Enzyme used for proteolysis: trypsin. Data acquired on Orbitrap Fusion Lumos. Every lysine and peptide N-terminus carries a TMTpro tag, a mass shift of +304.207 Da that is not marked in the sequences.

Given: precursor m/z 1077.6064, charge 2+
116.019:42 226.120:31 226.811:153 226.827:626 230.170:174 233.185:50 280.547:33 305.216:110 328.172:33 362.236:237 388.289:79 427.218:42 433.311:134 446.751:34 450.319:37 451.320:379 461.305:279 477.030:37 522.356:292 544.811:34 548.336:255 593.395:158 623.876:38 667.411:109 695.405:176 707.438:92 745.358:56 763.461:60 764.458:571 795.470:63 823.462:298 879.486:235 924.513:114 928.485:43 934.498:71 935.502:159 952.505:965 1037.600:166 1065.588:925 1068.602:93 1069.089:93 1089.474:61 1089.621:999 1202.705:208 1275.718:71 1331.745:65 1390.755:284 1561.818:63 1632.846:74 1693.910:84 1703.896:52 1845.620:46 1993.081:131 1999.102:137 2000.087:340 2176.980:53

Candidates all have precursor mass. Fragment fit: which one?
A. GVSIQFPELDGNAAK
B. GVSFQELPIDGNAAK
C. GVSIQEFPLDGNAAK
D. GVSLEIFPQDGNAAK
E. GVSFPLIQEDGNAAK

B. Count of matched b and y ions: 15 for A, 22 for B, 17 for C, 15 for D and 16 for E.

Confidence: 99%
What each peak is:
y1	451.320
y2	522.356
y3	593.395
y4	707.438
y5	764.458
y6	879.486
y8	1089.621
y9	1202.705
y10	1331.745
y13	1693.910
b1	362.236
b2	461.305
b3	548.336
b4	695.405
b5	823.462
b6	952.505
b7	1065.588
b9	1275.718
b10	1390.755
b12	1561.818
b13	1632.846
b14	1703.896
b6-H2O	934.498
a2	433.311
a4	667.411
a5	795.470
a6	924.513
a7	1037.600
prec-H2O++	1068.602
prec-NH3++	1069.089
whole tag	305.216